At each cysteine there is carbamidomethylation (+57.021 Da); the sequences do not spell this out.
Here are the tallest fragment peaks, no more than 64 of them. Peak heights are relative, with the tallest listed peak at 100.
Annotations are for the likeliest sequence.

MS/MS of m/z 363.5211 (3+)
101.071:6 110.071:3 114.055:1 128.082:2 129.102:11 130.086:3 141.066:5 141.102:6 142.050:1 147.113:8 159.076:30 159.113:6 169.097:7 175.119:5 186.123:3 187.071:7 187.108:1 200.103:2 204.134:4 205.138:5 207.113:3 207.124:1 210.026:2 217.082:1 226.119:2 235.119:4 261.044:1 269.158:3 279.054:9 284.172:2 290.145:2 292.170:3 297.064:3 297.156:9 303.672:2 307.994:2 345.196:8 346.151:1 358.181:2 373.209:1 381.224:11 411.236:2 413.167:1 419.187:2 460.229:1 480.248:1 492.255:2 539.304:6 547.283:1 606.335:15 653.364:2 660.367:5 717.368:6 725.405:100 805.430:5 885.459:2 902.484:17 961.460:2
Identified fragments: 147.113 y1+ | 284.172 y2+ | 381.224 y3+ | 606.335 y5+ | 303.672 y5++ | 805.430 y7+ | 902.484 y8+ | 187.071 b2+ | 129.102 y1-H2O+ | 130.086 y1-NH3+ | 492.255 y4-NH3+ | 717.368 y6-NH3+ | 885.459 y8-NH3+ | 159.076 a2+ | 297.156 internal PAQ | 460.229 internal PQPH | 101.071 imm Q | 110.071 imm H
Call: DAPAQPQPHK 99%
Modified residues: none | Formula: C47H73N15O15 | Intensity explained: 39% | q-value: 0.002 | Order not fixed by the main ion series: D1-A2, A4-Q5, P6-Q7

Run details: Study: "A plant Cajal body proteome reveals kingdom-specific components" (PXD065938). Taxon: Nicotiana benthamiana. Conditions of this sample: material: leaf nuclear fractions and isolated Cajal bodies; extract: fluorescence-activated sorted nuclei and particles, crosslink reversed; method: label-free, Orbitrap Exploris 480, top20 HCD; pooled peak list. Digestion: trypsin. Where isotope peaks gave a fragment's charge, it was converted to its singly charged m/z.